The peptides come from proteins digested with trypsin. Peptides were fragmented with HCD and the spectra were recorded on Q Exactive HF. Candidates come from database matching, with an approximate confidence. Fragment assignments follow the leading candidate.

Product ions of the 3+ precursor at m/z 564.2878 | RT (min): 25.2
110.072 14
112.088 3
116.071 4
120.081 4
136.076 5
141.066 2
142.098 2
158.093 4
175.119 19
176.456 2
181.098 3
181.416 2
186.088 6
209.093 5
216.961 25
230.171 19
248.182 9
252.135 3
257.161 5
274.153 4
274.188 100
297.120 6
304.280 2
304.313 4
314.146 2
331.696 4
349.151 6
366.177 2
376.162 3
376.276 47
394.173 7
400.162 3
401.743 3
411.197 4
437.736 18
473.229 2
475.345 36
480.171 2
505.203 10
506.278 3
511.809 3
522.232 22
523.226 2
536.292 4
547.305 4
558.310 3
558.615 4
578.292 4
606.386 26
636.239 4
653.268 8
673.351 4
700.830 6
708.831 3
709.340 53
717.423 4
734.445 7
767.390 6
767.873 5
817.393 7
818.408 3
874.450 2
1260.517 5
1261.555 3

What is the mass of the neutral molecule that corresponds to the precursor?
Multiplying (m/z − 1.00728) by 3 gives a neutral mass of 1689.842 Da.

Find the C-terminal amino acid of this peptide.
It is arginine (R).

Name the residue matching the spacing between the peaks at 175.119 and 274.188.
The residue matching the gap of 99.069 is valine (V), residue mass 99.068.

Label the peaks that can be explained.
y1 175.119, y2 274.188, y7 817.393, b2 506.278, b3++ 331.696, b5++ 437.736, b8++ 578.292, b10++ 709.340, y1-NH3 158.093, y2-NH3 257.161, b10-NH3++ 700.830, prec-NH3+++ 558.615, int(HFD) 400.162, immonium H 110.072, immonium R-NH3 112.088, immonium F 120.081, tag ion 230.171

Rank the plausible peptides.
[TMT6plex]-FERPDGSHFDVR
Est. probability: 99%

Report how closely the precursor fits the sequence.
Calc. m/z 564.2881, error -0.6 ppm.

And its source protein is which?
DNA polymerase delta interacting protein 2 (Poldip2, A0A8I6A984), residues 365 to 376.

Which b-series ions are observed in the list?
b2, b3, b5, b8 and b10.